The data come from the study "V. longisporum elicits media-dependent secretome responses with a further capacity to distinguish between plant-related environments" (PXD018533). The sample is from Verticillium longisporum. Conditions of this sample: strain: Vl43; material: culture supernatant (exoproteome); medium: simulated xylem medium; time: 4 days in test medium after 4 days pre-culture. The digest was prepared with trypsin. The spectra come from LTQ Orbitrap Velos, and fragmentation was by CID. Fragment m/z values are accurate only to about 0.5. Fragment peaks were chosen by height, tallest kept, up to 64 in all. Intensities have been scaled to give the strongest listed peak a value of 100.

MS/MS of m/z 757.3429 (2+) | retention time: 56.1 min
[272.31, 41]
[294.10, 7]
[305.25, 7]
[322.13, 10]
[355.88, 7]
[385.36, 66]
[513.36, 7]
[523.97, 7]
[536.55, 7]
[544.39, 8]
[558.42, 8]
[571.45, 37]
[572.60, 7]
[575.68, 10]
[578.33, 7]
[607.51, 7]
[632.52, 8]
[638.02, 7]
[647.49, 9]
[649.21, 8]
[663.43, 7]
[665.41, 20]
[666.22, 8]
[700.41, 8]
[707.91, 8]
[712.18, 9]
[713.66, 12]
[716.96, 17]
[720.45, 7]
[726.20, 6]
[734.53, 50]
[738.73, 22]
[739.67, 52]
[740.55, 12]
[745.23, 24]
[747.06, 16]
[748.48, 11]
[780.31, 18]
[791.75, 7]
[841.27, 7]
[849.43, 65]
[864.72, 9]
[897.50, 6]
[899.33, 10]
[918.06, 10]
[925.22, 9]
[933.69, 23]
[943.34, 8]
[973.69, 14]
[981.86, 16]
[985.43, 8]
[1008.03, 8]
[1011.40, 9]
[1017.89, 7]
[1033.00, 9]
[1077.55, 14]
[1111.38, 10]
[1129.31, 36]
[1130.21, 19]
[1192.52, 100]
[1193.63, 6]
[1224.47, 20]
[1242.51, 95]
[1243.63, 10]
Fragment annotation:
y2 272.31
y3 385.36
y4 571.45
y5 734.53
y6 849.43
y8 1077.55
y9 1192.52
b2 322.13
b5 665.41
b6 780.31
b7 943.34
b8 1129.31
b9 1242.51
b7-H2O 925.22
b8-H2O 1111.38
b9-H2O 1224.47
a2 294.10
parent-H2O^2+ 748.48
y4 iso1 572.60
b5 iso1 666.22
b8 iso1 1130.21
y9 iso1 1193.63
b9 iso1 1243.63
Best hit: FC[Propionamide]DDIDYWLPR
Reliability: favoured, 75%
Other contenders: none